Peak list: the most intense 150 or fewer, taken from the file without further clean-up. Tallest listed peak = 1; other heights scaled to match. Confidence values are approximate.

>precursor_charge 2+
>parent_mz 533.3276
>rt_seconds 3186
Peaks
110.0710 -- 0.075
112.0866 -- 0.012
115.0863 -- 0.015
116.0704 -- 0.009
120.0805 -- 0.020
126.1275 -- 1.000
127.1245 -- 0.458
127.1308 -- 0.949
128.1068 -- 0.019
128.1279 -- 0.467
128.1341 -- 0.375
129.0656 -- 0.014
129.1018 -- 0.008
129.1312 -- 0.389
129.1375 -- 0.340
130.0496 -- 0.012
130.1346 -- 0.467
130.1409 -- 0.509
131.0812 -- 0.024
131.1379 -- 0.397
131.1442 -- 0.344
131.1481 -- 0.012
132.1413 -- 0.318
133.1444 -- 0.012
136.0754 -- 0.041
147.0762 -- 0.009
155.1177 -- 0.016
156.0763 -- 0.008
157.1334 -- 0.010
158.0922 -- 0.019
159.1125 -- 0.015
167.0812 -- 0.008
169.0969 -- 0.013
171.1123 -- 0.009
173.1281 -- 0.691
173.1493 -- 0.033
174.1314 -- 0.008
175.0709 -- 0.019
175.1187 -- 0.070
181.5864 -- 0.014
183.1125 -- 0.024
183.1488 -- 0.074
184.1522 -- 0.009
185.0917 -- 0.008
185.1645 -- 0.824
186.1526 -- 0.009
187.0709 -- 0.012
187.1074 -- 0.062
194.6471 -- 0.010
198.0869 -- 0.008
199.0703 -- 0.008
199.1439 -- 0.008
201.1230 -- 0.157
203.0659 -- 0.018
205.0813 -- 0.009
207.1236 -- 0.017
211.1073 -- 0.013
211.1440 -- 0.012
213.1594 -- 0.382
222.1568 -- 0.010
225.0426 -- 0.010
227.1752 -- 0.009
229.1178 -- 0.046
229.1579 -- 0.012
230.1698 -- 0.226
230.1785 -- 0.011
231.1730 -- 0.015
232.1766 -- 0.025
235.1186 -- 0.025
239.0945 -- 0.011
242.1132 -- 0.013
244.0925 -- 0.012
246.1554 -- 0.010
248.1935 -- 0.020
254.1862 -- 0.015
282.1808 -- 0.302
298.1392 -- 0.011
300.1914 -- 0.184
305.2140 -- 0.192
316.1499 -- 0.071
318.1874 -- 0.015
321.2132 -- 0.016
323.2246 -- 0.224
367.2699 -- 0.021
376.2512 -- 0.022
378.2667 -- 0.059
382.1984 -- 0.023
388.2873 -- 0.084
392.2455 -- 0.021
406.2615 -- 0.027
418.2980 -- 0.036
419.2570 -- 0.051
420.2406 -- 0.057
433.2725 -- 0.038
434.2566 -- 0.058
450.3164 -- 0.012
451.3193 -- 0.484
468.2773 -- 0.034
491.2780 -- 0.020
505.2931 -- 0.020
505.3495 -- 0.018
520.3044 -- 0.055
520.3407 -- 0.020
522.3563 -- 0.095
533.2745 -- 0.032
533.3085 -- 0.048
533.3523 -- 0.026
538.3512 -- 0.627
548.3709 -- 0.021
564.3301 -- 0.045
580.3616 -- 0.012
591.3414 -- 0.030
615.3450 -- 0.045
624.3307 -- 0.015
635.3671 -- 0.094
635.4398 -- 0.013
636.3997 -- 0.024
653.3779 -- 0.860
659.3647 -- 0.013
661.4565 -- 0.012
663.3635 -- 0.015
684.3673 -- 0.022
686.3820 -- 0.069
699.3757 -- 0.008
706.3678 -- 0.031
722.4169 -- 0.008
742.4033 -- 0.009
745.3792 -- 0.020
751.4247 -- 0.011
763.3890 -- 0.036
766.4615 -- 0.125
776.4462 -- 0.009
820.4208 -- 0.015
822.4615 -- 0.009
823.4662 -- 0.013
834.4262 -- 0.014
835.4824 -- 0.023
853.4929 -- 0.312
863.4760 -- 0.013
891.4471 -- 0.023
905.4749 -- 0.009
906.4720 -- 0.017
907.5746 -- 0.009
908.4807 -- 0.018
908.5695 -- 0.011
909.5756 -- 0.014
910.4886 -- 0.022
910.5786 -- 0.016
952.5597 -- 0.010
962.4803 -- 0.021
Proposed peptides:
  LVSIDSK[+304.2071] (confidence 0.98)
Modified residues: a TMTpro tag on K7 | Calculated monoisotopic mass: 1064.6402 Da | Matched intensity: 80% | Stretches of unproven order: none
Marked peaks: 126.1275 reporter ion; 127.1245 reporter ion; 127.1308 reporter ion; 128.1279 reporter ion; 128.1341 reporter ion; 129.1312 reporter ion; 129.1375 reporter ion; 130.1346 reporter ion; 130.1409 reporter ion; 131.1379 reporter ion; 131.1442 reporter ion; 131.1481 reporter ion; 132.1413 reporter ion; 133.1444 reporter ion; 159.1125 VS-CO internal; 169.0969 VS-H2O internal; 173.1281 SI-CO internal; 174.1314 SI-CO internal iso1; 175.0709 DS-CO internal; 183.1125 SI-H2O internal; 185.1645 a2; 187.1074 VS internal; 201.1230 SI internal; 203.0659 DS internal; 213.1594 b2; 229.1178 ID internal; 282.1808 b3-H2O; 298.1392 SID-H2O internal; 300.1914 b3; 305.2140 intact tag; 316.1499 SID internal; 451.3193 y1; 520.3407 y2-H2O; 538.3512 y2; 635.3671 y3-H2O; 653.3779 y3; 766.4615 y4; 835.4824 y5-H2O; 853.4929 y5; 952.5597 y6

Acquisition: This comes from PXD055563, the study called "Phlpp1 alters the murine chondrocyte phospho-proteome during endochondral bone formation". The biological material was derived from Mus musculus. Sample conditions: material: chondrocytes; extract: total protein (unenriched); fraction: 02. The protease used was trypsin. Acquisition was done on Orbitrap Fusion Lumos.